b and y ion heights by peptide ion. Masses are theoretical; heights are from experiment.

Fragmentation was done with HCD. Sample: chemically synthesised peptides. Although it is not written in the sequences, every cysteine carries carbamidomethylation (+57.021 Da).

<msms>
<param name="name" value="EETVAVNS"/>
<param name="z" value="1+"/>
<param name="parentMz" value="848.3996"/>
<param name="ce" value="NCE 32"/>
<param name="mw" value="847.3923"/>
<mz_array>629.314 530.246 459.209 390.198 360.140 259.092 220.093</mz_array>
<intensity_array>0.15 0.77 0.35 0.17 1.00 0.61 0.58</intensity_array>
<annotation>"b6" "b5" "b4" "y4" "b3" "b2" "y2"</annotation>
</msms>

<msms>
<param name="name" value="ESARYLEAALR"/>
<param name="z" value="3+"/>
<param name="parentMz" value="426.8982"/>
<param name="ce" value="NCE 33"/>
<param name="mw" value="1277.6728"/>
<mz_array>835.467 720.367 672.404 607.283 575.322 559.320 531.806 496.288 430.277 359.240 288.203 175.119</mz_array>
<intensity_array>0.05 0.05 0.09 0.06 0.32 0.89 0.26 0.09 1.00 0.50 0.30 0.70</intensity_array>
<annotation>"y7" "b6" "y6" "b5" "y10++" "y5" "y9++" "y8++" "y4" "y3" "y2" "y1"</annotation>
</msms>

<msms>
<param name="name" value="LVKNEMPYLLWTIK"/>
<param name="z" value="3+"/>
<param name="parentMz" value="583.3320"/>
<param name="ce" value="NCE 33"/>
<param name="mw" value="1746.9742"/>
<mz_array>1088.581 1033.608 975.497 936.555 773.492 768.418 715.381 660.408 584.340 547.324 517.308 455.298 406.720 361.245 358.194 292.674 260.197 213.160 147.113</mz_array>
<intensity_array>0.06 0.98 0.18 0.66 1.00 0.09 0.63 0.92 0.82 0.84 0.57 0.08 0.08 0.44 0.05 0.06 0.27 0.25 0.33</intensity_array>
<annotation>"b9" "y8" "b8" "y7" "y6" "y12++" "b6" "y5" "b5" "y4" "y8++" "b4" "b7++" "y3" "b6++" "b5++" "y2" "b2" "y1"</annotation>
</msms>

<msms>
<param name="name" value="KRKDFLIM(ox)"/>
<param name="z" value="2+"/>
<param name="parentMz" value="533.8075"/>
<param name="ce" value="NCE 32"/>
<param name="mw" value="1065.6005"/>
<mz_array>901.562 788.478 675.394 539.290 528.325 451.285 413.298 394.742 338.200 285.203 279.137 166.053</mz_array>
<intensity_array>0.62 0.83 0.20 0.03 0.21 0.96 0.03 0.57 0.04 0.03 0.45 1.00</intensity_array>
<annotation>"b7" "b6" "b5" "y4" "b4" "b7++" "b3" "b6++" "b5++" "b2" "y2" "y1"</annotation>
</msms>

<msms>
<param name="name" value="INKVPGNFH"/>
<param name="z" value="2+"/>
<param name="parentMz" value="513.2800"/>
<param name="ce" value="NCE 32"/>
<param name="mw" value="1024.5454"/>
<mz_array>912.469 798.426 670.331 571.262 474.210 456.738 455.298 417.188 399.716 356.229 303.145 286.135 228.134 156.077</mz_array>
<intensity_array>0.04 0.07 0.19 1.00 0.07 0.06 0.24 0.04 0.04 0.08 0.08 0.07 0.09 0.47</intensity_array>
<annotation>"y8" "y7" "y6" "y5" "y4" "y8++" "b4" "y3" "y7++" "b3" "y2" "y5++" "b2" "y1"</annotation>
</msms>

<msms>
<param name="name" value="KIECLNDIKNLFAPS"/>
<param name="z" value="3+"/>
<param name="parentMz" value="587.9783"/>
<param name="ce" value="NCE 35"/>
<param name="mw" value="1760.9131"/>
<mz_array>1114.593 1004.541 986.498 873.413 780.416 758.387 671.363 644.344 614.821 531.260 371.229 274.140 242.186 203.103 106.050</mz_array>
<intensity_array>0.01 0.02 0.06 0.07 0.01 0.04 0.04 0.04 0.04 0.02 0.03 0.05 0.02 1.00 0.01</intensity_array>
<annotation>"b9" "y9" "b8" "b7" "b13++" "b6" "b11++" "b5" "b10++" "b4" "b3" "y3" "b2" "y2" "y1"</annotation>
</msms>

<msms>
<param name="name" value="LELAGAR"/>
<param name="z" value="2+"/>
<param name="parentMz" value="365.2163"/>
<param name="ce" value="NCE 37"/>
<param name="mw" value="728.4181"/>
<mz_array>616.341 487.299 374.215 303.178 246.156 243.134 175.119</mz_array>
<intensity_array>0.34 1.00 0.71 0.29 0.05 0.43 0.60</intensity_array>
<annotation>"y6" "y5" "y4" "y3" "y2" "b2" "y1"</annotation>
</msms>

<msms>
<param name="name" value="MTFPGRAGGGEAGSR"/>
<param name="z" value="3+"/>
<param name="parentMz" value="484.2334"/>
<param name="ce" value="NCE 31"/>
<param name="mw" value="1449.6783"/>
<mz_array>761.354 690.317 660.326 609.802 536.268 531.245 487.742 390.210 319.172 233.095 175.119</mz_array>
<intensity_array>0.02 0.01 0.39 0.58 1.00 0.01 0.07 0.05 0.01 0.09 0.03</intensity_array>
<annotation>"y9" "y8" "y14++" "y13++" "y12++" "b11++" "y11++" "y4" "y3" "b2" "y1"</annotation>
</msms>

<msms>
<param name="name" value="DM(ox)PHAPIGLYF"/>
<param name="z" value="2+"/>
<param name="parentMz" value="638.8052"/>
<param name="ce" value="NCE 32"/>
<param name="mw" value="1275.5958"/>
<mz_array>1111.524 1014.541 948.461 835.377 780.429 778.355 709.392 665.271 568.218 497.181 474.734 418.192 329.150 263.070 166.086</mz_array>
<intensity_array>0.10 0.03 1.00 0.58 0.02 0.15 0.04 0.03 0.83 0.19 0.05 0.08 0.93 0.05 0.56</intensity_array>
<annotation>"b10" "y9" "b9" "b8" "y7" "b7" "y6" "b6" "b5" "b4" "b9++" "b8++" "y2" "b2" "y1"</annotation>
</msms>

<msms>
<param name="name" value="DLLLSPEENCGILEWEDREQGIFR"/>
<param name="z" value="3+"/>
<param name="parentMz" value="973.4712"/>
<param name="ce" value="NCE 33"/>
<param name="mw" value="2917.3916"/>
<mz_array>1345.648 1335.644 1289.106 1232.563 1189.047 1140.521 1076.000 1020.522 1011.499 954.457 905.495 874.442 845.931 789.389 749.394 668.326 620.352 542.318 510.765 455.286 453.251 342.202 322.187 229.118 175.119</mz_array>
<intensity_array>0.02 0.05 0.23 0.70 1.00 0.10 0.17 0.03 0.19 0.07 0.17 0.09 0.02 0.07 0.08 0.08 0.07 0.05 0.02 0.06 0.07 0.57 0.03 0.85 0.14</intensity_array>
<annotation>"y22++" "y10" "y21++" "y20++" "y19++" "y18++" "y17++" "y8" "b9" "y15++" "y7" "y14++" "y13++" "y12++" "y6" "y10++" "y5" "b5" "y8++" "b4" "y7++" "b3" "y2" "b2" "y1"</annotation>
</msms>

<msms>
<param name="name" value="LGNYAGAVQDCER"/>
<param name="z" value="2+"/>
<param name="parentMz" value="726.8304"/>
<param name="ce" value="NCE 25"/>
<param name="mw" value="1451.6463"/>
<mz_array>1339.570 1282.548 1168.505 1005.442 989.469 934.405 877.383 874.442 806.346 746.383 707.278 670.288 647.315 584.756 579.219 576.278 519.256 503.225 464.192 448.219 285.156 175.119 171.113</mz_array>
<intensity_array>0.03 0.03 0.14 0.62 0.02 1.00 0.18 0.02 0.32 0.04 0.36 0.03 0.05 0.03 0.09 0.03 0.13 0.05 0.07 0.09 0.27 0.04 0.03</intensity_array>
<annotation>"y12" "y11" "y10" "y9" "b10" "y8" "y7" "b9" "y6" "b8" "y5" "y12++" "b7" "y10++" "y4" "b6" "b5" "y9++" "y3" "b4" "b3" "y1" "b2"</annotation>
</msms>